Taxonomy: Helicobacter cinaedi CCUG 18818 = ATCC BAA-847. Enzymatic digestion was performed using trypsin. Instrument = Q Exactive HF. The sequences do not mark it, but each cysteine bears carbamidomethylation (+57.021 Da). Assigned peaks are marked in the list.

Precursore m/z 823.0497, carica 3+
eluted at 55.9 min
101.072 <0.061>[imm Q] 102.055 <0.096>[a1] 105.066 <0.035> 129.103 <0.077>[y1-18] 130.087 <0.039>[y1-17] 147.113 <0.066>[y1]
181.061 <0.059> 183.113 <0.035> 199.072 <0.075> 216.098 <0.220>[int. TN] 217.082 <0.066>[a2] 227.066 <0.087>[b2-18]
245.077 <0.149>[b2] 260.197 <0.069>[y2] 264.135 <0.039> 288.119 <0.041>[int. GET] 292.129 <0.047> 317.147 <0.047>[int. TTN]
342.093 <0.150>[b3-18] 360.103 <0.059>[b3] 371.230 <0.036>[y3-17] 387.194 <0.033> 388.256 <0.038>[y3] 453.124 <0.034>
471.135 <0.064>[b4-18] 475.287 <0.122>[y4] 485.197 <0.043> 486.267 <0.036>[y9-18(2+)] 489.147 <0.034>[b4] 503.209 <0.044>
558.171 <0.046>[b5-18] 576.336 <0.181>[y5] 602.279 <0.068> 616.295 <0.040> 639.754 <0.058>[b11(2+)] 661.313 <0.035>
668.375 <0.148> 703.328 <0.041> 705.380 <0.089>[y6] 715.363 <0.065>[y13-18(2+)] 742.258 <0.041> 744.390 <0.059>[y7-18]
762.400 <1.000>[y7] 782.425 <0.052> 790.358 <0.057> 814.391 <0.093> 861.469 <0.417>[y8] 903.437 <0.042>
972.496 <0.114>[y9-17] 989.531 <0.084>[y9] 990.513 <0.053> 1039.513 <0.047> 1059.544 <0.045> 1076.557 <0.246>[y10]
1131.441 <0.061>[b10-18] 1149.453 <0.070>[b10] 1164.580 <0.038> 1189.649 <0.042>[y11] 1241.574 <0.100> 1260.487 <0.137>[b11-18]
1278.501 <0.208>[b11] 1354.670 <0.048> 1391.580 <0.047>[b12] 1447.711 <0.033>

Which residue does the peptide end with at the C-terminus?
The residue is lysine (K).

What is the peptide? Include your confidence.
1. EDDESTTNKEEISQVGETSQIK 99%

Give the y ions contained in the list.
y1, y2, y3, y4, y5, y6, y7, y8, y9, y10 and y11.

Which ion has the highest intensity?
The annotation at m/z 762.400 is y7, which stands for the last 7 residues (GETSQIK), charge 1+.